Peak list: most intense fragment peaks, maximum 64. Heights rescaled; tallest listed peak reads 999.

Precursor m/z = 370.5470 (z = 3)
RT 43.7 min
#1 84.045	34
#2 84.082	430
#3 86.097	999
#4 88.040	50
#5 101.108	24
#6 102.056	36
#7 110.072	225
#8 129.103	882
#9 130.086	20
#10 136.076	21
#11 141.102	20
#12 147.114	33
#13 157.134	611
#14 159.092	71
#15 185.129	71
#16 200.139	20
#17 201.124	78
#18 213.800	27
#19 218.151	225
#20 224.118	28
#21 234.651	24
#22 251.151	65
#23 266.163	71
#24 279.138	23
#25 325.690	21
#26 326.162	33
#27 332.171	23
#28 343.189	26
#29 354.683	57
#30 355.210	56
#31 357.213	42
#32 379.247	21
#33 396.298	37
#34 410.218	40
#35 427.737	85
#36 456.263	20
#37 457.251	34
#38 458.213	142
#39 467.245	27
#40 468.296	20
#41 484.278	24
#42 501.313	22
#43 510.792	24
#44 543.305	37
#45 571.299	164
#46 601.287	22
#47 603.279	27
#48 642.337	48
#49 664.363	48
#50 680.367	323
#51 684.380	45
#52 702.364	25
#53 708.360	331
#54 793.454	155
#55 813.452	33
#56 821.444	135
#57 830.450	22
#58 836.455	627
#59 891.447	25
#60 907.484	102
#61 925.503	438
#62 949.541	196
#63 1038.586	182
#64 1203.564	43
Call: ALWRDLHKA, 0.99
PTMs: none | Formula: C51H80N16O12 | Calculated mass: 1108.6142 Da | Share of listed intensity explained: 53% | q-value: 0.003 | Organism: Homo sapiens | Order taken from the database: W3-D5
Peak labels:
* 84.08 = Imm-K-NH3
* 86.10 = Imm-L/I
* 88.04 = Imm-D
* 101.11 = Imm-K
* 110.07 = Imm-H
* 157.13 = a2
* 159.09 = Imm-W
* 185.13 = b2
* 200.14 = y2-H2O
* 201.12 = y2-NH3
* 218.15 = y2
* 234.65 = y4^2
* 251.15 = LH internal
* 266.16 = HK internal
* 343.19 = WR internal
* 355.21 = y3
* 379.25 = LHK internal
* 458.21 = WRD internal
* 468.30 = y4
* 510.79 = b8^2
* 571.30 = LWRD internal
* 642.34 = b5
* 907.48 = y7-H2O
* 925.50 = y7
* 1038.59 = y8

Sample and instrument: Sampled organism(s): Homo sapiens. Sample details: extract: MHC class I immunoprecipitated peptides. Keep in mind that nobody digested this sample with a protease before measuring it. The data come from orbitrap.